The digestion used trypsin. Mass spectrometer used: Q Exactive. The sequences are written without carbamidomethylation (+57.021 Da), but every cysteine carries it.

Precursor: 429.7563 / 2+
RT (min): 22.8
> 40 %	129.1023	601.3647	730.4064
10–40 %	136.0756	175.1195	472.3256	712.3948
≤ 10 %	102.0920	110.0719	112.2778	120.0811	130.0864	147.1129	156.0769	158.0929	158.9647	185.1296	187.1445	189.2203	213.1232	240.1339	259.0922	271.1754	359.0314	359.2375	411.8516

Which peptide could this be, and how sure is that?
  KEEIAIR (99%)

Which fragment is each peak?
y1-NH3	158.09
y1	175.12
IA internal	185.13
b2-H2O	240.13
EE internal	259.09
y2-NH3	271.18
y3	359.24
y4	472.33
y5	601.36
y6-H2O	712.39
y6	730.41

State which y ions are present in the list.
y1, y3, y4, y5 and y6.

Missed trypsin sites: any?
Uncut after K1; total 1.

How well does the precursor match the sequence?
The expected m/z is 429.7558, making the error +1.1 ppm.